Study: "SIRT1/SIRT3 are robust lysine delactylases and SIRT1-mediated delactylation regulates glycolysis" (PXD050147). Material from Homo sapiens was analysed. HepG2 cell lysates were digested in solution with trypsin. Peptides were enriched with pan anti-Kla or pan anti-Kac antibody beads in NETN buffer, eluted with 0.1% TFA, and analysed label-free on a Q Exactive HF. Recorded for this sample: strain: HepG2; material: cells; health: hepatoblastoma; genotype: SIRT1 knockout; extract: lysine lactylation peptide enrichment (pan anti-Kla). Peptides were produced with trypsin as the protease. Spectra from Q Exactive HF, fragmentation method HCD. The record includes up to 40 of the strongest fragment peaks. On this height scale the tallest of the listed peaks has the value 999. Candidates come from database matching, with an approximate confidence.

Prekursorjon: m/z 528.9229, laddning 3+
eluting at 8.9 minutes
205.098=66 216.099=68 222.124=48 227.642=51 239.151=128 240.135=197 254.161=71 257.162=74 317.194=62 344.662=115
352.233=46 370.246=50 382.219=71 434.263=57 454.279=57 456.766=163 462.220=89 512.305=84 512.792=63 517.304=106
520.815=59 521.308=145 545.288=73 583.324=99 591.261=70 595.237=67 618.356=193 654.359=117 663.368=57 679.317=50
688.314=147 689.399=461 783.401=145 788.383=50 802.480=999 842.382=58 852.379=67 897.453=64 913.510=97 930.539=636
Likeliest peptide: RPK(+72.02)EAENPEGEEK
Probability: 0.75
Lower-ranked matches: none found
Precursor neutral mass: 1583.747 Da
Interpreted peaks: 462.220 y4+; 591.261 y5+; 688.314 y6+; 344.662 y6++; 254.161 b2+; 454.279 b3+; 227.642 b3++; 583.324 b4+; 654.359 b5+; 783.401 b6+; 897.453 b7+